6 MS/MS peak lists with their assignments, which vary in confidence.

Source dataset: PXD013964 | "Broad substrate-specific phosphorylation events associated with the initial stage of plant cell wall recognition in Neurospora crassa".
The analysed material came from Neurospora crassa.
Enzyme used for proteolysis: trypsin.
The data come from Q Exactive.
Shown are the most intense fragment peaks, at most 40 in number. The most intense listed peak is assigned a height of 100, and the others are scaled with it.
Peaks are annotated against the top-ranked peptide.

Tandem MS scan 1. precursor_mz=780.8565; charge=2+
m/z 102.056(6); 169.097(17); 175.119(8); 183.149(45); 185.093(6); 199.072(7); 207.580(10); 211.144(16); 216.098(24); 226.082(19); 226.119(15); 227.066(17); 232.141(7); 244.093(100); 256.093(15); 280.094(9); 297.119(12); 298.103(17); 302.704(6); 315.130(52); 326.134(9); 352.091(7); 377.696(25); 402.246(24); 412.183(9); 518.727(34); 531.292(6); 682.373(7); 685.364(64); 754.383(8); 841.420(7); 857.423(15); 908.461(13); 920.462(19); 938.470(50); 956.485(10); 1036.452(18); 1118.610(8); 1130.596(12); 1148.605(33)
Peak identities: immonium E (102.056), internal-AP (169.097), y1 (175.119), internal-PL-CO (183.149), internal-PS (185.093), internal-PL (211.144), a2 (216.098), b2-H2O (226.082), b2-NH3 (227.066), y2 (232.141), b2 (244.093), b3-H2O (297.119), b3-NH3 (298.103), b3 (315.130), internal-PSS[Phospho] (352.091), y8-H3PO4^2 (377.696), y4 (402.246), b4 (412.183), y10^2 (518.727), y5 (531.292), y7 (685.364), y8-H3PO4 (754.383), y9-H3PO4 (841.420), y10-H3PO4 (938.470), y10 (1036.452), y12-H3PO4 (1148.605)
Sequences that fit: {"NEAPLPSS[Phospho]PGEGLGR": "near certain, 98%"}
Precursor error: +0.2 ppm | Source protein: Topoisomerase 1-associated factor 1 (tof-1, Q7S2A9) | Protein positions: 1181-1195 | Observed mass: 1559.698 Da

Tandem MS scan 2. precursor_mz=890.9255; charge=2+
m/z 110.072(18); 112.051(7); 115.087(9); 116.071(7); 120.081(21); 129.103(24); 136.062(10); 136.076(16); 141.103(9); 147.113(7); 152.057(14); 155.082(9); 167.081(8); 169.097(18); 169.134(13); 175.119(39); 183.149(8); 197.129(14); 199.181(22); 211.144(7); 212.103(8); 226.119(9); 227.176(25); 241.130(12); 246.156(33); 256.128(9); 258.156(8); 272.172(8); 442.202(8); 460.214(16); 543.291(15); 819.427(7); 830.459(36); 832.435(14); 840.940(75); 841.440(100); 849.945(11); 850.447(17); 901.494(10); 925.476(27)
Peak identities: y1 (175.119), a2 (199.181), b2 (227.176), y2-H2O (258.156), y8 (830.459), y9 (901.494)
Sequences that fit: {"ILIT[Phospho]DDEAPGGIMVTR": "likely, 80%"}
Observed mass: 1779.836 Da

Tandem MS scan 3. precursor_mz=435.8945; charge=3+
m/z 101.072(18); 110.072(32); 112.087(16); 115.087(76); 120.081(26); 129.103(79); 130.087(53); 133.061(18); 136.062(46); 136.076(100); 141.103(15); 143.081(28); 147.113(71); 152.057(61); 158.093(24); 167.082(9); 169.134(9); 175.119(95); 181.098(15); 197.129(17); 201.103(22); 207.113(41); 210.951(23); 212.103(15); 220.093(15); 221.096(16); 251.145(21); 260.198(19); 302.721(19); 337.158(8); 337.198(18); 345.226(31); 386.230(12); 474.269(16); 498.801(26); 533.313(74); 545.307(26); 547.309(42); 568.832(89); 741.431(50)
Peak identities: immonium R-NH3 (112.087), a2 (115.087), b2 (143.081), y1-NH3 (158.093), y1 (175.119), b3-H3PO4 (212.103), y3 (345.226), y4 (474.269), y9^2 (498.801), y10-H3PO4^2 (533.313), y5 (545.307), y11-H3PO4^2 (568.832), y7 (741.431)
Sequences that fit: {"AAS[Phospho]VRPVAEAVR": "near certain, 99%"}
Precursor error: +1.1 ppm | Source protein: Uncharacterized protein (NCU05265, Q7S8C0) | Protein positions: 819-830 | Observed mass: 1304.662 Da

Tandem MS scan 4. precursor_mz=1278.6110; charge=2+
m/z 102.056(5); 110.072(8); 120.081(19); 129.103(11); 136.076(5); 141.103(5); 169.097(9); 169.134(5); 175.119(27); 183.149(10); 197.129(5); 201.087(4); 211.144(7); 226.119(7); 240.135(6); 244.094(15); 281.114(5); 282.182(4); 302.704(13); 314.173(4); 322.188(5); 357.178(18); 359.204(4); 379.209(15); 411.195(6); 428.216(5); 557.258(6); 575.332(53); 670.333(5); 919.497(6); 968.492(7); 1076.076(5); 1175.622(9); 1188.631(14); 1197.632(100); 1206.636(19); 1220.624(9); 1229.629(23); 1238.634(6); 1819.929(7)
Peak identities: immonium E (102.056), immonium F (120.081), y1 (175.119), b2 (244.094), internal-ELA (314.173), y2 (322.188), b3 (357.178), y3 (379.209), b4-NH3 (411.195), b4 (428.216), b5 (557.258), y5 (575.332), b6 (670.333), p-H3PO4^2 (1229.629)
Sequences that fit: {"NELAELTSPTLTRPGSM[Oxidation]S[Phospho]PVGFR": "likely, 70%", "NELAELTSPTLTRPGS[Phospho]M[Oxidation]SPVGFR": "long shot, 10%"}
These differ only in where the modification sits.
Observed mass: 2555.207 Da

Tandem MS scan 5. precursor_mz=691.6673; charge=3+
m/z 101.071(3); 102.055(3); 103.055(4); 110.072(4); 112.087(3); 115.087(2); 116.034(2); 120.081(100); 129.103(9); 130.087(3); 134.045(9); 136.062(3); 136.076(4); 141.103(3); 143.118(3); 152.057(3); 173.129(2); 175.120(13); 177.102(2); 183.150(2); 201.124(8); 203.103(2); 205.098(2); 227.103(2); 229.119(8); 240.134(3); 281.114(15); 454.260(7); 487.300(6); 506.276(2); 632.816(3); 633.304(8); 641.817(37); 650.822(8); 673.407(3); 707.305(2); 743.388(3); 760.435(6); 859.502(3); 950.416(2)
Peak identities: immonium E (102.055), immonium R-NH3 (112.087), immonium F (120.081), y1 (175.120), b2 (203.103), internal-PE (227.103), y4 (487.300), b4 (506.276), y6 (673.407), b7-H3PO4 (743.388), y7 (760.435), y8 (859.502)
Sequences that fit: {"TTFRPAS[Phospho]PEM[Oxidation]VSSVPSKR": "very likely, 90%"}
Precursor error: +1.9 ppm | Source protein: Zn(2)-C6 fungal-type domain-containing protein (NCU01386, Q1K6Z9) | Protein positions: 370-387 | Observed mass: 2071.980 Da

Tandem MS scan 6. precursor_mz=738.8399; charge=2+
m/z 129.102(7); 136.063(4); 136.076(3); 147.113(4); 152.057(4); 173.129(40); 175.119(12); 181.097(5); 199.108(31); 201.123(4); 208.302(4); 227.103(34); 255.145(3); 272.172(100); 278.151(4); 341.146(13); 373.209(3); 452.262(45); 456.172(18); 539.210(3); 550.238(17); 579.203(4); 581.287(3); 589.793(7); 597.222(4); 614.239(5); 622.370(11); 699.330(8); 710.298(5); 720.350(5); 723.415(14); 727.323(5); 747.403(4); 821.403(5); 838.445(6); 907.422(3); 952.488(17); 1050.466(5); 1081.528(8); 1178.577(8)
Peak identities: a2 (173.129), y1 (175.119), internal-PE-CO (199.108), b2 (201.123), internal-PE (227.103), y2-NH3 (255.145), y2 (272.172), internal-PEN (341.146), y4-H3PO4 (452.262), internal-PEND (456.172), y4 (550.238), y11-H3PO4^2 (589.793), internal-PENDTG (614.239), y6-H3PO4 (622.370), y6 (720.350), y7-H3PO4 (723.415), y7 (821.403), y8-H3PO4 (838.445), y9-H3PO4 (952.488), y9 (1050.466), y10-H3PO4 (1081.528), y11-H3PO4 (1178.577)
Sequences that fit: {"SIPENDTGIPT[Phospho]PR": "near certain, 99%"}
Precursor error: -0.3 ppm | Source protein: Uncharacterized protein (NCU07238, Q7RWA8) | Protein positions: 33-45 | Observed mass: 1475.665 Da